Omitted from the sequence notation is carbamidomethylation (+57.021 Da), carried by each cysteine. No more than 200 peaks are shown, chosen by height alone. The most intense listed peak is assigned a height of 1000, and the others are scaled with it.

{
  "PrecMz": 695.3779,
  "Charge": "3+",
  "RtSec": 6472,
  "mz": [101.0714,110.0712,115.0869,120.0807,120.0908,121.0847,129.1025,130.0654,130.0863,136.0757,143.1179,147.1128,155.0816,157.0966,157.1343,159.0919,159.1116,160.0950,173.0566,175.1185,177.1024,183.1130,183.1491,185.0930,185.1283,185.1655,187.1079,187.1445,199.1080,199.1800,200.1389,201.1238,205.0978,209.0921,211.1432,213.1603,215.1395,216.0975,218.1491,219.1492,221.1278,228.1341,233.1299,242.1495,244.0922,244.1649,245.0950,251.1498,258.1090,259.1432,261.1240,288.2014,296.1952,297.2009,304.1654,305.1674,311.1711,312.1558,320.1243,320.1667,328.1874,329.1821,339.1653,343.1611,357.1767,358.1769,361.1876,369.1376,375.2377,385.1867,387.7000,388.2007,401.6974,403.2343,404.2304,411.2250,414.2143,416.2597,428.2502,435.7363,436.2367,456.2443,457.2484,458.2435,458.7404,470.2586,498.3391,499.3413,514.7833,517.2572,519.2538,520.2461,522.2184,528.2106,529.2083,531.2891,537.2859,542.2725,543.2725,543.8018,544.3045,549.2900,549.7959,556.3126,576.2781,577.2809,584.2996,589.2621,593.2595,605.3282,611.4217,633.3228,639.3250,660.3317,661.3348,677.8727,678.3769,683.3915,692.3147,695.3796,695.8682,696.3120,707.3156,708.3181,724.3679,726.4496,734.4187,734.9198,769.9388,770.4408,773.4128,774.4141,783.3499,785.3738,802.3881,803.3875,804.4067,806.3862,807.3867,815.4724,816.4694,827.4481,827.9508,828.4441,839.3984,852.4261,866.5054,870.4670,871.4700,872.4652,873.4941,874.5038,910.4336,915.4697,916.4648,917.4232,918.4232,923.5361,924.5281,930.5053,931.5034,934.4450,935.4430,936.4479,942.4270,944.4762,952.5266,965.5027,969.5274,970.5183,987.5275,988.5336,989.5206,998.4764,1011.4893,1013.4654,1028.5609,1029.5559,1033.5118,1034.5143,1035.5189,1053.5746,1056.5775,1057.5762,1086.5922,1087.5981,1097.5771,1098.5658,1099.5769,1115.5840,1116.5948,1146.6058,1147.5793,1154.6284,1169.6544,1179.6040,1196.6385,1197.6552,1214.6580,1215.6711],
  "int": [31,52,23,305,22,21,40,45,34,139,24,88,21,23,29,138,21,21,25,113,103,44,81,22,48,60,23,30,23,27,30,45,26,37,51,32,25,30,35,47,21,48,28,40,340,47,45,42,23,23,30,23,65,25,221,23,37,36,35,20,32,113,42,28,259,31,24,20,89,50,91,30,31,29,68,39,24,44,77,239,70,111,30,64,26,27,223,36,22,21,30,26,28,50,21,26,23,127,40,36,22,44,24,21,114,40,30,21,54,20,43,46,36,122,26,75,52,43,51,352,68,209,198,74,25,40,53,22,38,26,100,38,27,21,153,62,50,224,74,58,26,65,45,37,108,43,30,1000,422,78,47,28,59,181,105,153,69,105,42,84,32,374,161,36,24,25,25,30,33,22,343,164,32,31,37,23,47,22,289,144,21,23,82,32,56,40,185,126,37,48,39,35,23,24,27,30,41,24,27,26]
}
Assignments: 175.1185 y1 +R, 288.2014 y2 +I, 416.2597 y3 +Q, 531.2891 y4 +D, 660.3317 y5 +E, 773.4128 y6 +L, 870.4670 y7 +P, 435.7363 y7^2+, 969.5274 y8 +V, 1056.5775 y9 +S, 1169.6544 y10 +L, 251.1498 b2 +LH, 414.2143 b3 +Y, 542.2725 b4 +Q, 639.3250 b5 +P, 320.1667 b5^2+, 802.3881 b6 +Y, 401.6974 b6^2+, 915.4697 b7 +L, 458.2435 b7^2+, 1028.5609 b8 +L, 514.7833 b8^2+, 1115.5840 b9 +S, 1214.6580 b10 +V, 827.4481 y14-NH3^2+, 1097.5771 b9-H2O, 1098.5658 b9-NH3, 549.2900 b9-H2O^2+, 1196.6385 b10-H2O, 1087.5981 a9, 695.3796 parent^3+, 101.0714 Q immonium, 110.0712 H immonium, 136.0757 Y immonium, 436.2367 y7^2+ 13C, 543.2725 b4 13C, 549.7959 b9-H2O^2+ 13C, 661.3348 y5 13C, 774.4141 y6 13C, 803.3875 b6 13C, 827.9508 y14-NH3^2+ 13C, 871.4700 y7 13C, 916.4648 b7 13C, 1029.5559 b8 13C, 1057.5762 y9 13C, 1099.5769 b9-NH3 13C, 1116.5948 b9 13C, 1215.6711 b10 13C
Potential peptides:
1. LHYQPYLLSVPLEDQIR | 99%
Explained intensity: 34%
Bonds covered: 15 of 16
Order not shown by the fragments: L1-H2
Likely also present: GDALVQVMGDWAK/2 at m/z 695.34, with 147.1128 y1, 173.0566 b2, 218.1491 y2, 244.0922 b3, 357.1767 b4, 404.2304 y3, 456.2443 b5, 519.2538 y4, 576.2781 y5, 584.2996 b6, 707.3156 y6, 806.3862 y7, 934.4450 y8, 1033.5118 y9

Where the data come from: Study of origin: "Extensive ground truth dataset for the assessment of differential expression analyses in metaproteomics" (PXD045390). Proteins were subjected to digestion with trypsin. MS/MS on Orbitrap Exploris 480, fragmentation by HCD.